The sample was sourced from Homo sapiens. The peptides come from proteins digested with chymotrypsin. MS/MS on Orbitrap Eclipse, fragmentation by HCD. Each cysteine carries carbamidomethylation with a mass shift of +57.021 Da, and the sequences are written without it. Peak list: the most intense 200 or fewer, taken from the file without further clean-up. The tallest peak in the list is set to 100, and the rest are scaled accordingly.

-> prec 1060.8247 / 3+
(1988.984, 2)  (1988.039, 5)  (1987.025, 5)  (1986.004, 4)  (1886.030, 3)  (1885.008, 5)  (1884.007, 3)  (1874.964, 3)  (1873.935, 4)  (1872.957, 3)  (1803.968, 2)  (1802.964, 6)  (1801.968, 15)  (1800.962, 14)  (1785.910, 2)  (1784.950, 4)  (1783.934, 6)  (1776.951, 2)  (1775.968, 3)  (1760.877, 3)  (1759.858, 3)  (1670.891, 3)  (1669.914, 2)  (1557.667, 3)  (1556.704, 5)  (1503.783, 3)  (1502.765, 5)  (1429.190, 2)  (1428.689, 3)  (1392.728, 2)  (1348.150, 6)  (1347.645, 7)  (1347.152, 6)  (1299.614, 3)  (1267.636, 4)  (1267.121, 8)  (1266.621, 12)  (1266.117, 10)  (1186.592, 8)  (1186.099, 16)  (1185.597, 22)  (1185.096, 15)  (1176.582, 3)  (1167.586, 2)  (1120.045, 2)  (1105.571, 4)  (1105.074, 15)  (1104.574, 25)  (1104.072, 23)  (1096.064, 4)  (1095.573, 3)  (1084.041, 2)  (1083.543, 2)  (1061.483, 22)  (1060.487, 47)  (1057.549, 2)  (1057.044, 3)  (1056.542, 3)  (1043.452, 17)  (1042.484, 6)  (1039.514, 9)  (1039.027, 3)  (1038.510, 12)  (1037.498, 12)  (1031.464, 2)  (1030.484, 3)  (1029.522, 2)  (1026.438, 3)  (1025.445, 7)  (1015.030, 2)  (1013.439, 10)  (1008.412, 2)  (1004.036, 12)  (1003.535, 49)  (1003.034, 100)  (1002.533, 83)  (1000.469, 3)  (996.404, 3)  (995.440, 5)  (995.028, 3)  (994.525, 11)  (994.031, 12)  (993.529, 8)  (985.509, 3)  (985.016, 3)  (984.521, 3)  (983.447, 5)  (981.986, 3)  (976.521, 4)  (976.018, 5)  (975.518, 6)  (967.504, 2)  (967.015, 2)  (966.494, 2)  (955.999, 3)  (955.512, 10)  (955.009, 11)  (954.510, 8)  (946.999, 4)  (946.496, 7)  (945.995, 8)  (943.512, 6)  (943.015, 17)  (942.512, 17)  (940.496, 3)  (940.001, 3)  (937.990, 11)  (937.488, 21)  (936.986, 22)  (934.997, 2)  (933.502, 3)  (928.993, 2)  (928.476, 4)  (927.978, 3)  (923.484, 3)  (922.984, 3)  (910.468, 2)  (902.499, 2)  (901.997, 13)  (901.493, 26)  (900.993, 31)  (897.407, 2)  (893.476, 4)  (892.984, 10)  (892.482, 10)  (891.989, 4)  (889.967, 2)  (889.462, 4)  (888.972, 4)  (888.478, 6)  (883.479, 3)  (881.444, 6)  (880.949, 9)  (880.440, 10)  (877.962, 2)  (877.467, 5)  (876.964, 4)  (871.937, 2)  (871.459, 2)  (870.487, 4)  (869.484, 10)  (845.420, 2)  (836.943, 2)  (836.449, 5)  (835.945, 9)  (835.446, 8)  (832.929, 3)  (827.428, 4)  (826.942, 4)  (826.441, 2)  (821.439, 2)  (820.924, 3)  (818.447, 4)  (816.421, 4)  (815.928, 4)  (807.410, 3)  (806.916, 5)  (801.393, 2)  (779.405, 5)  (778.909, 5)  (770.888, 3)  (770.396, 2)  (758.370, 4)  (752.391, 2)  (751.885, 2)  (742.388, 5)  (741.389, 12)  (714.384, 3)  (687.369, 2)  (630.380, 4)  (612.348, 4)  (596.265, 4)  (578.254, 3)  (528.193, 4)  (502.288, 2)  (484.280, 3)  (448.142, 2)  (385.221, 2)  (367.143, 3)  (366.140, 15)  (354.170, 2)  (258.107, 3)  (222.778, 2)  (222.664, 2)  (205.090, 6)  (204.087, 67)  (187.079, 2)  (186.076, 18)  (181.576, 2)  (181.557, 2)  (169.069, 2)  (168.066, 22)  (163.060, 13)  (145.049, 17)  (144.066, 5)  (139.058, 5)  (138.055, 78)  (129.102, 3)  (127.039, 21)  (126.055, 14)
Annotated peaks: 630.380 (y5), 385.221 (b3), 612.348 (b5), 741.389 (b6), 869.484 (b7), 714.384 (b12++), 778.909 (b13++), 835.446 (b14++), 484.280 (y4-H2O), 1670.891 (y14-NH3), 826.942 (b14-NH3++), 138.055 (oxonium HexNAc fragment), 144.066 (oxonium HexNAc fragment), 168.066 (oxonium HexNAc-2H2O), 186.076 (oxonium HexNAc-H2O), 204.087 (oxonium HexNAc), 366.140 (oxonium HexHexNAc), 528.193 (oxonium Hex2HexNAc), 900.993 (Y0++), 1002.533 (Y1++), 1104.072 (Y2++), 1185.096 (Y3++), 1266.117 (Y4++), 1347.152 (Y5++), 1800.962 (Y0), 1060.487 (prec+++), 258.107 (internal QE), 139.058 (oxonium HexNAc fragment M+1), 169.069 (oxonium HexNAc-2H2O M+1), 187.079 (oxonium HexNAc-H2O M+1), 205.090 (oxonium HexNAc M+1), 367.143 (oxonium HexHexNAc M+1), 742.388 (b6 M+1), 779.405 (b13++ M+1), 835.945 (b14++ M+1), 836.449 (b14++ M+2), 836.943 (b14++ M+3), 870.487 (b7 M+1), 901.493 (Y0++ M+1), 901.997 (Y0++ M+2), 902.499 (Y0++ M+3), 1003.034 (Y1++ M+1), 1003.535 (Y1++ M+2), 1004.036 (Y1++ M+3), 1104.574 (Y2++ M+1), 1105.074 (Y2++ M+2), 1105.571 (Y2++ M+3), 1185.597 (Y3++ M+1), 1186.099 (Y3++ M+2), 1186.592 (Y3++ M+3), 1266.621 (Y4++ M+1), 1267.121 (Y4++ M+2), 1347.645 (Y5++ M+1), 1348.150 (Y5++ M+2), 1801.968 (Y0 M+1), 1802.964 (Y0 M+2), 1803.968 (Y0 M+3)
Candidates, best first:
#1 LDRNLEKN[Glycan:HexNAc2Hex6]STKQEIL selected as M+1 (probable)
Calculated monoisotopic mass: 3178.4498 Da
Backbone bonds with an ion: 8 of 14
Source protein: Prosaposin (PSAP, P07602)
Species: Homo sapiens
Residues whose order the peaks leave open: L1-R3, N4-L5, N8-T10, K11-Q12